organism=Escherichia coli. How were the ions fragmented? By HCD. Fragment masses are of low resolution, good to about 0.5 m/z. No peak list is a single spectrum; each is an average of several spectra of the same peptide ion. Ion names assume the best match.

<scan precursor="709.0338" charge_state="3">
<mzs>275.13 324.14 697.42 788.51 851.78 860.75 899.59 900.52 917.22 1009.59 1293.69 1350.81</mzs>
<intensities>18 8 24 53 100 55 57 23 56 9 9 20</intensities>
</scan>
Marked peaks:
697.42  y7
899.59  y9 +TT
1293.69  y12 +EHQ
1350.81  y13 +G
860.75  y16^2 +QQL
917.22  y17^2 +L
1009.59  y10-H2O
851.78  y16-H2O^2
275.13  b2-H2O
900.52  y9 isotope
Call: EYLQQLGEHQTTSIGSSL[+6.0201]K - 0.90
PTMs: a heavy SILAC label on L18; Formula: C85[13C]6H147N25O33; Explained intensity: 86%; Order not fixed by the main ion series: E1-Y2, Q4-L6, E8-Q10, S13-K19